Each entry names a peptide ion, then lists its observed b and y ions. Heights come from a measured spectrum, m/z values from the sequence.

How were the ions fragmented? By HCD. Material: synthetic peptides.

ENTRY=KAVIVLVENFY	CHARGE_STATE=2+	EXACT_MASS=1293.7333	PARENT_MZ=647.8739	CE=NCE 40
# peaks
- 182.081 | 0.950 y1,
- 200.139 | 0.111 b2,
- 299.208 | 0.471 b3,
- 312.726 | 0.023 b6++,
- 329.150 | 0.464 y2,
- 362.260 | 0.013 b7++,
- 412.292 | 0.669 b4,
- 511.360 | 0.917 b5,
- 624.444 | 1.000 b6,
- 723.513 | 0.482 b7,
- 852.555 | 0.306 b8,
- 966.598 | 0.141 b9

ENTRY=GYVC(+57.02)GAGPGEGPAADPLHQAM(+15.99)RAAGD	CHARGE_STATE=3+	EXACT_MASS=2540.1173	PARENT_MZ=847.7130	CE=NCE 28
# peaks
- 221.092 | 0.585 b2,
- 320.160 | 0.363 b3,
- 480.191 | 0.052 b4,
- 486.719 | 0.139 y9++,
- 489.242 | 0.064 y5,
- 591.788 | 0.333 y11++,
- 608.250 | 0.088 b6,
- 636.277 | 0.073 y6,
- 649.301 | 0.117 y12++,
- 665.271 | 0.082 b7,
- 707.314 | 0.110 y7,
- 720.338 | 0.051 y14++,
- 768.865 | 0.218 y15++,
- 797.376 | 0.522 y16++,
- 819.345 | 0.068 b9,
- 835.373 | 0.197 y8,
- 861.897 | 0.161 y17++,
- 890.408 | 0.183 y18++,
- 938.934 | 0.960 y19++,
- 948.388 | 0.048 b10,
- 967.445 | 1.000 y20++,
- 972.432 | 0.165 y9,
- 1002.963 | 0.196 y21++,
- 1031.474 | 0.504 y22++,
- 1085.516 | 0.051 y10,
- 1111.489 | 0.315 y23++,
- 1161.024 | 0.072 y24++,
- 1182.568 | 0.618 y11,
- 1297.595 | 0.102 y12,
- 1536.722 | 0.072 y15,
- 1593.744 | 0.058 y16

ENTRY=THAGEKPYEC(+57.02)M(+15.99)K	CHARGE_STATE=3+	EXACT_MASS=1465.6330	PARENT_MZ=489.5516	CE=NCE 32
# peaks
- 147.113 | 0.106 y1,
- 239.114 | 1.000 b2,
- 310.151 | 0.236 b3,
- 422.172 | 0.285 y6++,
- 454.179 | 0.113 y3,
- 496.215 | 0.170 b5,
- 614.770 | 0.447 y10++,
- 746.285 | 0.090 y5,
- 843.338 | 0.529 y6